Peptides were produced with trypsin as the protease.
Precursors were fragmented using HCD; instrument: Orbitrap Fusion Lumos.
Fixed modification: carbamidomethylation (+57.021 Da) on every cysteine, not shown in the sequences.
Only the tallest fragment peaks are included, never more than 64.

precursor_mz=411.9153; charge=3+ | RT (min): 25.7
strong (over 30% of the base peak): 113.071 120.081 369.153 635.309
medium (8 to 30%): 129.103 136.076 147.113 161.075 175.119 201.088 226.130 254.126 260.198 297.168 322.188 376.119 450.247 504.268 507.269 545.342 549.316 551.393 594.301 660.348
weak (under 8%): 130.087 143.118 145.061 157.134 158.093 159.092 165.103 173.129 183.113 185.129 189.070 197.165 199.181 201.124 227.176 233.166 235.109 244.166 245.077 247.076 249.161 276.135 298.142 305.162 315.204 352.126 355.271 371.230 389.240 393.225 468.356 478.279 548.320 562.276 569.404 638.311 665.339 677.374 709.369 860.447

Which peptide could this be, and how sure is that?
KIILTASGGAFR (very high, 99%)

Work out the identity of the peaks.
120.081 is Imm-F | 158.093 is y1-NH3 | 175.119 is y1 | 276.135 is int. GAF | 305.162 is y2-NH3 | 322.188 is y2 | 355.271 is b3 | 393.225 is y3 | 450.247 is y4 | 468.356 is b4 | 507.269 is y5 | 551.393 is b5-H2O | 569.404 is b5 | 594.301 is y6 | 665.339 is y7

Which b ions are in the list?
b3, b4 and b5.

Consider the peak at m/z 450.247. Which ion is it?
The peak at m/z 450.247 comes from y4, that is, the last 4 residues (GAFR), charge 1+.

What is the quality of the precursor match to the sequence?
By calculation the m/z is 411.9153, which means an error of 0.0 ppm.